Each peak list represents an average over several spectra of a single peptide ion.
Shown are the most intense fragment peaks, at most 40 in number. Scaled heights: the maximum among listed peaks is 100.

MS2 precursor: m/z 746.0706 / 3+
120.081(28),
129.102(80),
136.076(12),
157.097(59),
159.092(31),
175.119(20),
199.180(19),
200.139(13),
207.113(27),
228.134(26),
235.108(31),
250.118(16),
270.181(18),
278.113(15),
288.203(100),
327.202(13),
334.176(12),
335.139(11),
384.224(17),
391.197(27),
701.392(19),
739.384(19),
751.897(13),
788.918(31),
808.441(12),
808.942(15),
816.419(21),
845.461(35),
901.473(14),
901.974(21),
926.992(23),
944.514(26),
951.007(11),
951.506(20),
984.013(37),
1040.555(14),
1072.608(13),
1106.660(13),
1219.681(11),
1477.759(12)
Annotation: y1 +R at 175.12, y2 +L at 288.20, y6 at 701.39, y7 +D at 816.42, y8 +K at 944.51, y9 +K at 1072.61, y10 +F at 1219.68, y12 +EE at 1477.76, y12++ at 739.38, y13++ +V at 788.92, y14++ +L at 845.46, y15++ +Y at 926.99, y16++ +N at 984.01, y17++ +I at 1040.56, b1 +[+43.0058]-L at 157.10, b2 +I at 270.18, b3 +N at 384.22, a1 at 129.10, int. IN-CO at 200.14, int. IN at 228.13, int. NY-CO at 250.12, int. NY at 278.11, int. INY at 391.20, immonium F at 120.08, immonium Y at 136.08
Possible peptides:
  [+43.0058]-LINYLVEEFKKDQGIDLR (almost certain, 99%)
Modifications: carbamylation on the N-terminus
Elemental formula: C101H162N26O31
Calculated monoisotopic mass: 2235.1899 Da
Explained intensity: 73%
Protein: Chaperone protein DnaK (dnaK, P0A6Y8)
Residues: 236-253
Species: Escherichia coli

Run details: The sample is from Escherichia coli. Fragmentation was done with HCD.